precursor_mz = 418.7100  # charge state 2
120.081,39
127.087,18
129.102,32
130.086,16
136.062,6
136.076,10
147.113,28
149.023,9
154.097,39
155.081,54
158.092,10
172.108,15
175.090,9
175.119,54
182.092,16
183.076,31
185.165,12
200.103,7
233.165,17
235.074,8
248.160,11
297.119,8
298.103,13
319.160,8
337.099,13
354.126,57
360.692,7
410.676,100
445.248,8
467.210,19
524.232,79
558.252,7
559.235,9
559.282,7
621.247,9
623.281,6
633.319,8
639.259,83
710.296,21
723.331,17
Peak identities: 147.113: y1; 319.160: y3; 723.331: y6; 129.102: y1-H2O; 130.086: y1-NH3; 559.235: y5-NH3; 558.252: b5-NH3; 233.165: a2; 120.081: imm F
Suggested sequence: LFQEGDK, probability 95%
Modifications: none; Mass error: -2.6 ppm; Intensity explained: 19%; Backbone bonds with an ion: 3 of 6; Source protein: cGMP-inhibited 3',5'-cyclic phosphodiesterase 3B (PDE3B, Q13370); Position in protein: 633-639; Taxon: Homo sapiens; Residues the ladder does not order: F2-E4, G5-D6

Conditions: The sample analysed here came from Homo sapiens. Experimental condition: strain: MOLM-14; material: cells; genotype: NRAS G12C; extract: multiplexed kinase inhibitor bead enrichment. Protein digestion was performed with trypsin. Fragment spectra were generated by HCD and measured on Q Exactive HF.